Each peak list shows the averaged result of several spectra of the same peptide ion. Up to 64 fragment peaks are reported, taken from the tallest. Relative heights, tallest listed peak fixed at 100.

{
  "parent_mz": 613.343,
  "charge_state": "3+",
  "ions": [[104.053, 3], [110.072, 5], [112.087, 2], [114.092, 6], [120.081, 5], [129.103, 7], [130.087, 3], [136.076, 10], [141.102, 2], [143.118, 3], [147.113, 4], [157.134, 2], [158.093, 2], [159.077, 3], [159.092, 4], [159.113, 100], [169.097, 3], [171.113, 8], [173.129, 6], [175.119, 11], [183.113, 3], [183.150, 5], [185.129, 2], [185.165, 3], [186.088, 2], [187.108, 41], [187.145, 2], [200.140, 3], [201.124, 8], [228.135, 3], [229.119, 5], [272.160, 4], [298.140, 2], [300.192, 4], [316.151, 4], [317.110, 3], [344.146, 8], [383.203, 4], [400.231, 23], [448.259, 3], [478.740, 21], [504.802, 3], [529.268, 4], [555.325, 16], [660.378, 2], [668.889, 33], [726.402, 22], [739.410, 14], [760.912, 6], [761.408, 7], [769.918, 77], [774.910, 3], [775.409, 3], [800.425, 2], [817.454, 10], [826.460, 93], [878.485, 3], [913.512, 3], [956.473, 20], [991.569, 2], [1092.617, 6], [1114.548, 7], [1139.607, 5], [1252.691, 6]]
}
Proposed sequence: SVLSDNITLRPLEPAGR
Confidence: confident, 99%
Elemental formula: C79H136N24O26
Order not shown by the fragments: S1-V2, N6-I7, P11-L12, P14-G16
Ion assignments:
159.113	a2
826.460	y15 2+
769.918	y14 2+
187.108	b2
668.889	y12 2+
400.231	y4
726.402	y13 2+
555.325	y10 2+
739.410	y7
175.119	y1
817.454	y15-H2O 2+
201.124	internal LS
761.408	y14-NH3 2+
760.912	y14-H2O 2+
173.129	internal LS-CO
1092.617	y10-NH3
529.268	y5
383.203	y4-NH3
300.192	b3
316.151	internal LSD
504.802	y9 2+
200.140	internal NI-CO
183.113	internal LS-H2O
878.485	y8-NH3
228.135	internal NI
169.097	b2-H2O
448.259	y8 2+
317.110	internal SDN
158.093	y1-NH3
991.569	y9-NH3
660.378	y12-NH3 2+
112.087	Imm-R-NH3
298.140	internal EPA

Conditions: Species sampled: Escherichia coli. Peptides were fragmented with HCD.